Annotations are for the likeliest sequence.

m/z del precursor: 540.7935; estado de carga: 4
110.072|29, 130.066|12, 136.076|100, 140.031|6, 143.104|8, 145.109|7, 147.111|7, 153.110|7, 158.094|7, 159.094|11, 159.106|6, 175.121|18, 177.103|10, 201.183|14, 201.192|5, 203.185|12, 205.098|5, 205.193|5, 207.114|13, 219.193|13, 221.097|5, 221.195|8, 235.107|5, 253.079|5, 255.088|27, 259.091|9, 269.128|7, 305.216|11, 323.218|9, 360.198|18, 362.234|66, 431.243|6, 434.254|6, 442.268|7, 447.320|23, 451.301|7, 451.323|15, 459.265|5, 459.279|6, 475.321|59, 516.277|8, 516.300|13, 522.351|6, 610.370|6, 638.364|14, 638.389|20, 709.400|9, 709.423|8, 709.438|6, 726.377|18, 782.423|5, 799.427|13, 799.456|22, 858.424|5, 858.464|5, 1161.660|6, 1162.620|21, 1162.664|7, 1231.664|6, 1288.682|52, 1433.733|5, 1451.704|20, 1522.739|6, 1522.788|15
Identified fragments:
m/z 175.121: y1 +R
m/z 431.243: y3 +QQ
m/z 799.456: y7
m/z 1231.664: y10 +FER
m/z 1288.682: y11 +G
m/z 726.377: y12++ +Y
m/z 1522.788: y13 +A
m/z 362.234: b1 +[iTRAQ8plex]-G
m/z 475.321: b2 +I
m/z 638.389: b3 +Y
m/z 709.423: b4 +A
m/z 158.094: y1-NH3
m/z 782.423: y7-NH3
m/z 1433.733: y12-H2O
m/z 447.320: a2
m/z 177.103: int(GF-CO)
m/z 205.098: int(GF)
m/z 207.114: int(YA-CO)
m/z 235.107: int(YA)
m/z 136.076: imm Y
m/z 305.216: cleaved tag
Best candidate: [iTRAQ8plex]-GIYAYGFERPSAIQQR (almost certain)
Modified residues: an iTRAQ 8-plex tag on the N-terminus
Formula: C91[13C]7H150N27[15N]O27
Calculated mass: 2159.1430 Da
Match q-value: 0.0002
Observed mass: 2159.145 Da
Order not fixed by the main ion series: F7-R9, P10-I13

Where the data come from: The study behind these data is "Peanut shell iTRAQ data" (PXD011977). The material is from Arachis hypogaea. The sample: run type: fraction series; material: shell; extract: high-pH reversed-phase peptide fraction; itraq channels: mixed treatment conditions. Enzyme used for proteolysis: trypsin. Tandem mass spectra were obtained on TripleTOF 5600.